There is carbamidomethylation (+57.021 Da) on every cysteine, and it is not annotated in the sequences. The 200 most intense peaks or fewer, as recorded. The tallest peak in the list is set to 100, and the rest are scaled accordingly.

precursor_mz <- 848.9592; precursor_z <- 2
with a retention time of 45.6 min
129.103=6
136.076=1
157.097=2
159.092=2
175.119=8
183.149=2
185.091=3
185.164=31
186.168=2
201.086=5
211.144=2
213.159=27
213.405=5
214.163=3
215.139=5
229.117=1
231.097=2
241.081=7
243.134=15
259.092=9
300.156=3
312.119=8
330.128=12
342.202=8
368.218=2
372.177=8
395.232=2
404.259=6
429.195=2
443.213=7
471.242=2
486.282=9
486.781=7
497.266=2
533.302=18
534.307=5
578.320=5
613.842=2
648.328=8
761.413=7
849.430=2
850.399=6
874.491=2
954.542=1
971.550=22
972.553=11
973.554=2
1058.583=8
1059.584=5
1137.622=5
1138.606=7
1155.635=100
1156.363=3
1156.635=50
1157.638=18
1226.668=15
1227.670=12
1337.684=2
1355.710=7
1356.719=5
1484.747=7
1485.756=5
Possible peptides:
1) VLEEAPSPLLDEKTR	99%
Modified residues: none; Error: -0.3 ppm; Cleavages seen: 12 of 14; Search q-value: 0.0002; Measured neutral mass: 1695.904 Da; Order not shown by the fragments: V1-L2, K13-T14
Ion assignments: 1155.635 = y10; 1156.635 = y10 M+1; 185.164 = a2; 213.159 = b2; 971.550 = y8; 533.302 = y4; 1157.638 = y10 M+2; 1226.668 = y11; 243.134 = int(LE); 330.128 = int(EEA); 1227.670 = y11 M+1; 972.553 = y8 M+1; 486.282 = y8²⁺; 259.092 = int(EE); 1058.583 = y9; 312.119 = int(EEA-H2O); 342.202 = b3; 372.177 = int(LEE); 648.328 = y5; 175.119 = y1; 241.081 = int(EE-H2O); 761.413 = y6; 486.781 = y8²⁺ M+1; 1484.747 = y13; 443.213 = int(LEEA); 1355.710 = y12; 1138.606 = y10-NH3; 404.259 = y3; 215.139 = int(LE-CO); 1356.719 = y12 M+1; 1485.756 = y13 M+1; 201.086 = int(EA); 1137.622 = y10-H2O; 578.320 = y10²⁺; 534.307 = y4 M+1; 1059.584 = y9 M+1; 214.163 = b2 M+1; 185.091 = int(PS); 186.168 = a2 M+1; 157.097 = int(PS-CO); 183.149 = int(PL-CO); 613.842 = y11²⁺; 973.554 = y8 M+2; 471.242 = b4; 211.144 = int(PL); 874.491 = y7; 231.097 = int(EE-CO); 229.117 = int(LD)

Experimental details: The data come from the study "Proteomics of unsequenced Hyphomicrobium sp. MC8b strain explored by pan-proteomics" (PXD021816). The sample comes from Hyphomicrobium sp. MC8b. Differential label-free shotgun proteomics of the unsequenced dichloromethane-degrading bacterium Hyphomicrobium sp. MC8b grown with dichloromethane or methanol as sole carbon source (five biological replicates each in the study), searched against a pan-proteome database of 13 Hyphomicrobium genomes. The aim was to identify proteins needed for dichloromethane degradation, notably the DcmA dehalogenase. Sample conditions: strain: MC8b; material: cells; medium: mineral minimal medium; time: exponential phase; genome: PRJEB40967. Proteolysis: trypsin. Instrument: Q Exactive HF.